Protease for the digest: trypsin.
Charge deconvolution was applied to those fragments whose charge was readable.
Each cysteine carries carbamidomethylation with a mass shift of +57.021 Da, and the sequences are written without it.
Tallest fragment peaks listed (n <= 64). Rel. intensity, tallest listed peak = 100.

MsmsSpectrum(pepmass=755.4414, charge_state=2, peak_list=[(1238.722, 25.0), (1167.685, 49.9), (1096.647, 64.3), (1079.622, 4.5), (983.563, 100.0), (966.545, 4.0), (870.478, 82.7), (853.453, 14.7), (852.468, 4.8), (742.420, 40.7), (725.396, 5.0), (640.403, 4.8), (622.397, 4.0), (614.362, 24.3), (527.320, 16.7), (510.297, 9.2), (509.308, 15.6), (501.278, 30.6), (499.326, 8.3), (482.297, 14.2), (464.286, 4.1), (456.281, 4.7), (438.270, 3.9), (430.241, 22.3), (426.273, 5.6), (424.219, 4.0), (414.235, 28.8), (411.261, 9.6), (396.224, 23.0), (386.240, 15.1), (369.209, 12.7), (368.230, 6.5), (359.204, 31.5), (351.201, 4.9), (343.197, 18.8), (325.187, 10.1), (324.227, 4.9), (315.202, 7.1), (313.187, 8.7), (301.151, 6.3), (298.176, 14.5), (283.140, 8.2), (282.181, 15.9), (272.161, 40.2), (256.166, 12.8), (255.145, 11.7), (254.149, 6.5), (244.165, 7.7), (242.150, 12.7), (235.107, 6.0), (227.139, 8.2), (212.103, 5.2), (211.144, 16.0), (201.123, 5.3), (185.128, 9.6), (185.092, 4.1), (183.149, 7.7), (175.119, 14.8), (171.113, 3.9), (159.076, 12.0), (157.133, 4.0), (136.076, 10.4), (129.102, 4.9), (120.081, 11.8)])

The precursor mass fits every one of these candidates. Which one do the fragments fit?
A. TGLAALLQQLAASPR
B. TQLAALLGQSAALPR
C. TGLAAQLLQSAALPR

TGLAALLQQLAASPR (A).

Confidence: 99%
Peak annotations: 175.119 [y1] | 359.204 [y3] | 430.241 [y4] | 501.278 [y5] | 614.362 [y6] | 742.420 [y7] | 870.478 [y8] | 983.563 [y9] | 1096.647 [y10] | 1167.685 [y11] | 159.076 [b2] | 272.161 [b3] | 343.197 [b4] | 414.235 [b5] | 527.320 [b6] | 640.403 [b7] | 1238.722 [b13] | 255.145 [y2-NH3] | 725.396 [y7-NH3] | 852.468 [y8-H2O] | 853.453 [y8-NH3] | 966.545 [y9-NH3] | 1079.622 [y10-NH3] | 254.149 [b3-H2O] | 325.187 [b4-H2O] | 396.224 [b5-H2O] | 509.308 [b6-H2O] | 622.397 [b7-H2O] | 244.165 [a3] | 315.202 [a4] | 386.240 [a5] | 499.326 [a6] | 157.133 [int. LA-CO] | 171.113 [int. GL] | 185.092 [int. SP] | 185.128 [int. LA] | 242.150 [int. LQ] | 256.166 [int. LAA] | 313.187 [int. QLA] | 426.273 [int. ALLQ]